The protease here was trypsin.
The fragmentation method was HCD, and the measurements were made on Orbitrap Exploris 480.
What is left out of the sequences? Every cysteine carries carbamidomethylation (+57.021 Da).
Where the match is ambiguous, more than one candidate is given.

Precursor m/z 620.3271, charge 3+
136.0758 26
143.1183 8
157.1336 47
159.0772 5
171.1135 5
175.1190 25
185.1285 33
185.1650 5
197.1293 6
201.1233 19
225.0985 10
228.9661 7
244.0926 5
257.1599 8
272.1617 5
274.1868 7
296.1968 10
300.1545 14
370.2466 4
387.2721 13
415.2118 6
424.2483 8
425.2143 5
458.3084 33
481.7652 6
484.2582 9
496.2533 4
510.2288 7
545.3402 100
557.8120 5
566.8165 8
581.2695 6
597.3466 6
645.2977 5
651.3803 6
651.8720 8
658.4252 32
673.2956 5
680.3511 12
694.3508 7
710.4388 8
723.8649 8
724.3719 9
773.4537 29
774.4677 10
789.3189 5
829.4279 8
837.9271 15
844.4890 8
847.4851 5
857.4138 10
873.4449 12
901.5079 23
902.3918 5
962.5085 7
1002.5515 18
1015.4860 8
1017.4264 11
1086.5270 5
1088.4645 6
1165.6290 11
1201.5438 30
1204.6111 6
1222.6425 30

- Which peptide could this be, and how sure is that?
  LADISHGYTGADLSALVR
Confidence: very high

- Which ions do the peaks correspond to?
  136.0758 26 imm(Y)
143.1183 8 unassigned
157.1336 47 a2
159.0772 5 internal TG
171.1135 5 unassigned
175.1190 25 y1
185.1285 33 b2
185.1650 5 unassigned
197.1293 6 unassigned
201.1233 19 internal IS
225.0985 10 internal SH
228.9661 7 unassigned
244.0926 5 internal GAD
257.1599 8 y2-NH3
272.1617 5 a3
274.1868 7 y2
296.1968 10 unassigned
300.1545 14 b3
370.2466 4 y3-NH3
387.2721 13 y3
415.2118 6 unassigned
424.2483 8 unassigned
425.2143 5 unassigned
458.3084 33 y4
481.7652 6 unassigned
484.2582 9 unassigned
496.2533 4 unassigned
510.2288 7 unassigned
545.3402 100 y5
557.8120 5 unassigned
566.8165 8 unassigned
581.2695 6 unassigned
597.3466 6 unassigned
645.2977 5 unassigned
651.3803 6 unassigned
651.8720 8 unassigned
658.4252 32 y6
673.2956 5 unassigned
680.3511 12 y13^2
694.3508 7 b7
710.4388 8 unassigned
723.8649 8 y14^2
724.3719 9 y14^2+i
773.4537 29 y7
774.4677 10 unassigned
789.3189 5 unassigned
829.4279 8 unassigned
837.9271 15 y16^2
844.4890 8 y8
847.4851 5 unassigned
857.4138 10 b8
873.4449 12 y17^2
901.5079 23 y9
902.3918 5 unassigned
962.5085 7 unassigned
1002.5515 18 y10
1015.4860 8 b10
1017.4264 11 unassigned
1086.5270 5 b11
1088.4645 6 unassigned
1165.6290 11 y11
1201.5438 30 b12
1204.6111 6 unassigned
1222.6425 30 y12

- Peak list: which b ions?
  b2, b3, b7, b8, b10, b11 and b12.

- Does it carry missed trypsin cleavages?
  Missed cleavages: none.